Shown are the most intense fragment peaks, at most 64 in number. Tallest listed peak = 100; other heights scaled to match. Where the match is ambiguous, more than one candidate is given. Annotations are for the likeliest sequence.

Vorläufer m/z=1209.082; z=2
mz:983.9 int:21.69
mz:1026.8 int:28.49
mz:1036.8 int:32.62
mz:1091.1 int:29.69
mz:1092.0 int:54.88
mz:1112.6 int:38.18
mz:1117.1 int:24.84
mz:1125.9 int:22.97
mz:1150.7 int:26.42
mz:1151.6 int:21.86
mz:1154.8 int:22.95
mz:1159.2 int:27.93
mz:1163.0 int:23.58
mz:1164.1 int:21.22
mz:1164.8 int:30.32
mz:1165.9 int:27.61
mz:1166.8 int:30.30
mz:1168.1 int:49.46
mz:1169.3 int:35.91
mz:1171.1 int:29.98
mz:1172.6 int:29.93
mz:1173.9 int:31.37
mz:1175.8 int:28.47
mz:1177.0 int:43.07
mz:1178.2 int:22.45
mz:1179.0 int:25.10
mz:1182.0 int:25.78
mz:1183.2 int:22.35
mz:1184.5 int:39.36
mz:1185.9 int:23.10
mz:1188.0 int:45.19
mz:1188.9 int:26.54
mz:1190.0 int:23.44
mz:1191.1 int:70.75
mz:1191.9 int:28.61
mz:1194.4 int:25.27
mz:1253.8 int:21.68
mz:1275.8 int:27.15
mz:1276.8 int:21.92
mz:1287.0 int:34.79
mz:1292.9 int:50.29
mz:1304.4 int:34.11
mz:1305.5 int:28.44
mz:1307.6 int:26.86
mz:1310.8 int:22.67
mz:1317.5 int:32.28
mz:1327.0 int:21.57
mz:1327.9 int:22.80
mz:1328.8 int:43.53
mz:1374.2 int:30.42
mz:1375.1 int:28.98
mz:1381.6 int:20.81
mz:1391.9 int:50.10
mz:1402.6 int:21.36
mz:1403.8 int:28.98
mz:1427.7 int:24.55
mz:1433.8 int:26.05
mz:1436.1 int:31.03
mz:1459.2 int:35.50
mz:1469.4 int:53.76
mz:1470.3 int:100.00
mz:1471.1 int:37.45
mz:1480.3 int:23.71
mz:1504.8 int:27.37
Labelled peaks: y9+ = 1036.8, y10+ +Q = 1164.8, y11+ +Q = 1292.9, y12+ +V = 1391.9, y13+ +I = 1504.8, b9+ = 1026.8, b10+ +V = 1125.9, b11+ +Q = 1253.8, y10+ iso1 = 1165.9
First choice: LVDIDIDEIVQQAENESTEEK
ID confidence: 0.90
Calculated monoisotopic mass: 2416.1493 Da; Cleavages seen: 5 of 20; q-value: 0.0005; From protein: Uncharacterized protein (SELMODRAFT_227764, D8R8X7); Organism: Selaginella moellendorffii; Measured neutral mass: 2416.149 Da; Stretches of unproven order: L1-E8, A13-K21

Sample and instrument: Sample source (organism): Selaginella moellendorffii. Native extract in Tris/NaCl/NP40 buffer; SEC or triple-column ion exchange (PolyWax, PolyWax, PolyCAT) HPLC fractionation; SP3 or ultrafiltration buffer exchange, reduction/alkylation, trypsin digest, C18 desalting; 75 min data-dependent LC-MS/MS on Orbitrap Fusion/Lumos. Sample details: run type: fraction series; material: green tissue; extract: native protein extract, size exclusion chromatography; fraction: SEC fraction 23. Digest: trypsin. The peptides were measured on Orbitrap Fusion Lumos. Fragment m/z values are accurate only to about 0.5.